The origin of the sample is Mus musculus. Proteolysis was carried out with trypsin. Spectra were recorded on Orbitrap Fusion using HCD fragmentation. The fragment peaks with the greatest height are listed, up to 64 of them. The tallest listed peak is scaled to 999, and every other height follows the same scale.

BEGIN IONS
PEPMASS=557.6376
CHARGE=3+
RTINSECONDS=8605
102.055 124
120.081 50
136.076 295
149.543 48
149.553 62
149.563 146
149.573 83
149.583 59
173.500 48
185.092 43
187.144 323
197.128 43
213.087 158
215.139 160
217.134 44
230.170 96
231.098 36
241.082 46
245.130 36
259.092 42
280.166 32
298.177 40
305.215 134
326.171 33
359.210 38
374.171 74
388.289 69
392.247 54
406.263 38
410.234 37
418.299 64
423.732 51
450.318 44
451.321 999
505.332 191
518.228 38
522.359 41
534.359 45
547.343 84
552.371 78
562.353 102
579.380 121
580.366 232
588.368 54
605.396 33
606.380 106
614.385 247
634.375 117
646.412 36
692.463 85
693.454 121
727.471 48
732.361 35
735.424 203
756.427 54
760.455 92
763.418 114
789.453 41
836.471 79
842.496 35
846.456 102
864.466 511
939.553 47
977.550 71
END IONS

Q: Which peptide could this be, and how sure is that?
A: {"ITSGPFEPDLYK(+304.21)": "99%"}

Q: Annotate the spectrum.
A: 451.321 (y1 +K(+304.21)) | 614.385 (y2 +Y) | 727.471 (y3 +L) | 842.496 (y4 +D) | 939.553 (y5 +P) | 215.139 (b2 +IT) | 732.361 (b7) | 197.128 (b2-H2O) | 187.144 (a2) | 326.171 (int PDL) | 374.171 (int PFE) | 102.055 (imm. E) | 120.081 (imm. F) | 136.076 (imm. Y) | 305.215 (cleaved tag)

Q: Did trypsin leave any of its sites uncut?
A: It has none.